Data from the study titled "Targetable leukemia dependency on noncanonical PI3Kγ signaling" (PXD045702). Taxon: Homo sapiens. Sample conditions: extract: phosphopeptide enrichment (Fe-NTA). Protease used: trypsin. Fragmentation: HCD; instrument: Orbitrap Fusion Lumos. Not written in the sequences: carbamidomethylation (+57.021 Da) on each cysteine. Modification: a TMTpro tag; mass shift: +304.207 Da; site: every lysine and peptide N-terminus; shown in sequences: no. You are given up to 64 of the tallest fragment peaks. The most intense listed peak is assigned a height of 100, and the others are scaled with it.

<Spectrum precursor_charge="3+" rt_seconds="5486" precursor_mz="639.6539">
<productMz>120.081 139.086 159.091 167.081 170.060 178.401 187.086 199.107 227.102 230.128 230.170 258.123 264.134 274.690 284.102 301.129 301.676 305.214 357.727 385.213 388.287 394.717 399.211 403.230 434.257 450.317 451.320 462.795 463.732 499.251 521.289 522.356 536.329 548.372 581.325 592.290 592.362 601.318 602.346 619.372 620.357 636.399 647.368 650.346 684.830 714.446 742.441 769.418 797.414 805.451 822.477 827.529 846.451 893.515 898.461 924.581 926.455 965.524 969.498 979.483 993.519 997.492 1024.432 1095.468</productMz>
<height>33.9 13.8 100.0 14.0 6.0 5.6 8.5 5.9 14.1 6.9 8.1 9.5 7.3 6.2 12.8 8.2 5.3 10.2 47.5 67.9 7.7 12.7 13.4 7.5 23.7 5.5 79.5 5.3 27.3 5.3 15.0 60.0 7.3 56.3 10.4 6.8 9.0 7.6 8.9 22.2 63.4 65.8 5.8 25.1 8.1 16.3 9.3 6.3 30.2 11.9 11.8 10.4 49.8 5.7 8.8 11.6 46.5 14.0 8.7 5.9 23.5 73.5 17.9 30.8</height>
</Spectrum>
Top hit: EFS[+79.9663]FEAWNAK (very strong, 99%)
PTMs: phosphorylation on S3
Elemental formula: C74[13C]14H128N15[15N]4O26P
Calculated mass: 1915.9367 Da
Share of listed intensity explained: 51%
Cleavages seen: 7 of 9
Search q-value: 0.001
Species: Homo sapiens
Precursor neutral mass: 1915.940 Da
Order taken from the database: S3-E5
Ions assigned:
  451.32 y1
  522.36 y2
  636.40 y3
  822.48 y4
  893.52 y5
  434.26 b1
  581.33 b2
  1024.43 b5
  1095.47 b6
  619.37 y3-NH3
  805.45 y4-NH3
  403.23 y4-NH3(2+)
  650.35 b3-H3PO4
  797.41 b4-H3PO4
  926.46 b5-H3PO4
  997.49 b6-H3PO4
  230.13 internal-AW-CO
  258.12 internal-AW
  301.13 internal-WN
  120.08 immonium F
  159.09 immonium W
  305.21 whole tag